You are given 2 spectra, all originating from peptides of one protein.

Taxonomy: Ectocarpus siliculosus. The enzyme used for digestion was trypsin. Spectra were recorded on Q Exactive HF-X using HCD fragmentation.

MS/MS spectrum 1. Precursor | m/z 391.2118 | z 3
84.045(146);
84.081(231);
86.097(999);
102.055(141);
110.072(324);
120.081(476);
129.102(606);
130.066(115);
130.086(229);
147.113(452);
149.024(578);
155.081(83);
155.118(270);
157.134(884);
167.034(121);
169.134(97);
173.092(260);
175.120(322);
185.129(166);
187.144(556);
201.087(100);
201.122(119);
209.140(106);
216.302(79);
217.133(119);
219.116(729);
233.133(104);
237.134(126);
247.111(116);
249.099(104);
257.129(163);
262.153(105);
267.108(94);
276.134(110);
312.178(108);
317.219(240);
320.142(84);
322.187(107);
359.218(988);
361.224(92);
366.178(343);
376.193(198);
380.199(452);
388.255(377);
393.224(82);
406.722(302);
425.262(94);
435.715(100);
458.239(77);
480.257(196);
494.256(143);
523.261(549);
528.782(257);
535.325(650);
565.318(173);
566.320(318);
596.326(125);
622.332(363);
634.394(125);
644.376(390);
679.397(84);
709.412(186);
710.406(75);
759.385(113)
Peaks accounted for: 175.12 = y1 | 262.15 = y2 | 376.19 = y4 | 523.26 = y5 | 622.33 = y6 | 759.39 = y7 | 380.20 = y7²⁺ | 494.26 = y9²⁺ | 185.13 = b2 | 435.72 = y8-H2O²⁺ | 157.13 = a2 | 366.18 = VEH internal | 84.05 = immonium E-H2O | 86.10 = immonium L/I | 102.06 = immonium E | 110.07 = immonium H | 120.08 = immonium F
Ranking: {"AIVEHVFGGSR": 0.99}
Probably mixed in: M(+15.99)VFAGIK/2 at m/z 391.22, with 147.11 = y1 | 247.11 = b2 | 317.22 = y3 | 388.26 = y4 | 535.33 = y5 | 634.39 = y6

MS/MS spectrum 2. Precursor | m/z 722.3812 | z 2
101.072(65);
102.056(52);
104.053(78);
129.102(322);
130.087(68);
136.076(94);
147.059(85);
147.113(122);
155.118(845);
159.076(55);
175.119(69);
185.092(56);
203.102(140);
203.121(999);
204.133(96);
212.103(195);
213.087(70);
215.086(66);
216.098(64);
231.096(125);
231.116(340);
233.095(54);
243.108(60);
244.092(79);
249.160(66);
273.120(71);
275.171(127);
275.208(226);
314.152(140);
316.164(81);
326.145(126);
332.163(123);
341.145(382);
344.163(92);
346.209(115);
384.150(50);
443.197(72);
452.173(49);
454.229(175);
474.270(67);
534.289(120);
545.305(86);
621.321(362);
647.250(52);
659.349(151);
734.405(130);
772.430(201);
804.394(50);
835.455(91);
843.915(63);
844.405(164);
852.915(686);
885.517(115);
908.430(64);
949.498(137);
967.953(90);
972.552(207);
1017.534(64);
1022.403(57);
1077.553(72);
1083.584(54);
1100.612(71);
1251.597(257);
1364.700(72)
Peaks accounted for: 147.11 = y1 | 204.13 = y2 | 275.17 = y3 | 346.21 = y4 | 474.27 = y5 | 545.31 = y6 | 659.35 = y7 | 772.43 = y8 | 885.52 = y9 | 972.55 = y10 | 1100.61 = y11 | 159.08 = b2 | 216.10 = b3 | 273.12 = b4 | 344.16 = b5 | 129.10 = y1-H2O | 130.09 = y1-NH3 | 1083.58 = y11-NH3 | 326.15 = b5-H2O | 316.16 = a5 | 101.07 = immonium Q
Ranking: {"TGGGAQSLLNAQAAGK": 0.99}

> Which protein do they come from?
Uncharacterized protein (Esi_0174_0005, D8LGL1).

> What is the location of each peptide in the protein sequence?
AIVEHVFGGSR (556-566), TGGGAQSLLNAQAAGK (671-686).

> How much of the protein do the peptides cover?
27/943 residues (3%).